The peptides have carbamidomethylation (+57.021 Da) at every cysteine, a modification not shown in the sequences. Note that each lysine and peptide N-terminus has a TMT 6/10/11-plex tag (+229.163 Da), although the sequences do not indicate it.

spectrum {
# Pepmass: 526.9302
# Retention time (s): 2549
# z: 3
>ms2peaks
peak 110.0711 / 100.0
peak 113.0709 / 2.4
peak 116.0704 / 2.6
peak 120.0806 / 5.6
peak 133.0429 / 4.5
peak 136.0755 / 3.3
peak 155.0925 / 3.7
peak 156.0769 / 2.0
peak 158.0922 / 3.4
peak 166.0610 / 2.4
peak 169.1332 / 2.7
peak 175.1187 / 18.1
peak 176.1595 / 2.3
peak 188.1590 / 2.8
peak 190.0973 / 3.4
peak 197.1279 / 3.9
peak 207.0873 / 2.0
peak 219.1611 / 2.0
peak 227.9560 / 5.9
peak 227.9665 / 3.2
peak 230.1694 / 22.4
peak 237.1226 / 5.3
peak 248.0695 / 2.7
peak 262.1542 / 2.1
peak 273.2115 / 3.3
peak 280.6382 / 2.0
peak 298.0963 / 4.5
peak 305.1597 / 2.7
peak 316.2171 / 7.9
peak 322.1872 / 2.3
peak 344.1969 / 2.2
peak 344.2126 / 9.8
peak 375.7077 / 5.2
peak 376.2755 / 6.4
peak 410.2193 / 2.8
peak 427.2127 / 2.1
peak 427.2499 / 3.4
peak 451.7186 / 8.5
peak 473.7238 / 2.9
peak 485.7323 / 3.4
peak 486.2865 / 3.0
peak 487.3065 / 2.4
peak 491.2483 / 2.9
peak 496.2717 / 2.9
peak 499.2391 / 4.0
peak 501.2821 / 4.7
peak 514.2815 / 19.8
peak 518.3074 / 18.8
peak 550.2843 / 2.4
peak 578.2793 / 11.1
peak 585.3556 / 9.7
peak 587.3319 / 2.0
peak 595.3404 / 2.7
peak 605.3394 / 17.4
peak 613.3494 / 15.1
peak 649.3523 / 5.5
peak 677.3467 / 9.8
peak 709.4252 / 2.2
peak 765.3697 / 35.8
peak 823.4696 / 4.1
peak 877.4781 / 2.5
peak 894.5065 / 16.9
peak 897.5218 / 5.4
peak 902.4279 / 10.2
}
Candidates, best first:
1) NM(ox)SVHCSPVFR	firm, 99%
Formula: C64[13C]4H108N19[15N]O19S2
Calculated mass: 1577.7646 Da
Bond coverage: 9 of 10
Observed mass: 1577.769 Da
Assignments: 110.0711 -> imm H; 765.3697 -> y6; 230.1694 -> intact tag; 514.2815 -> b3-CH4SO; 518.3074 -> y4; 175.1187 -> y1; 605.3394 -> y5; 613.3494 -> b4-CH4SO; 578.2793 -> b3; 902.4279 -> y7; 677.3467 -> b4; 344.2126 -> b1; 451.7186 -> y7(2+); 316.2171 -> a1; 120.0806 -> imm F; 649.3523 -> a4; 501.2821 -> y4-NH3; 298.0963 -> internal HC; 133.0429 -> imm C(cam); 197.1279 -> internal PV; 158.0922 -> y1-NH3; 427.2499 -> b2-CH4SO; 491.2483 -> b2; 248.0695 -> internal CS; 169.1332 -> internal PV-CO; 305.1597 -> y2-NH3; 550.2843 -> a3; 322.1872 -> y2; 344.1969 -> internal PVF; 587.3319 -> y5-H2O

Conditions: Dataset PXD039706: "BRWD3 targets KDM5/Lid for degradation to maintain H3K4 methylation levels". Source organism: Drosophila melanogaster. enzyme=trypsin. Recorded with HCD fragmentation (instrument: Orbitrap Fusion).